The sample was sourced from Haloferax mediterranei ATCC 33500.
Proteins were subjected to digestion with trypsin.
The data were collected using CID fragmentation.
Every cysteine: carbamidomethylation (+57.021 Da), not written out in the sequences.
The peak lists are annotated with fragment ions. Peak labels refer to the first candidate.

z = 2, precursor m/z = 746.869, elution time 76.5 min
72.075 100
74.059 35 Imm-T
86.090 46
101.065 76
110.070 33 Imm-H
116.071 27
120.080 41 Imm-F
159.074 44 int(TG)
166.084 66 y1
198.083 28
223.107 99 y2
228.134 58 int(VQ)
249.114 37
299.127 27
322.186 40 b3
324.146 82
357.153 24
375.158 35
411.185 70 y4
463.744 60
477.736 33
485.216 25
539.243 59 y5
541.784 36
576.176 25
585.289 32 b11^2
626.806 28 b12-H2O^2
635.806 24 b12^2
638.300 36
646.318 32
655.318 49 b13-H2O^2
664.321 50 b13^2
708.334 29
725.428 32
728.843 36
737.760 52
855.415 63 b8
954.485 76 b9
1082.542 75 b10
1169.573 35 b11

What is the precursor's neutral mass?
A neutral mass of 1491.723 Da follows from (m/z − 1.00728) × 2.

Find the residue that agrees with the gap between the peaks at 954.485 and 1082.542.
The residue matching the gap of 128.057 is glutamine (Q), residue mass 128.059.

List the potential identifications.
{"IAHGPMTFVQSTGF": "secure"}

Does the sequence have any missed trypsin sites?
None.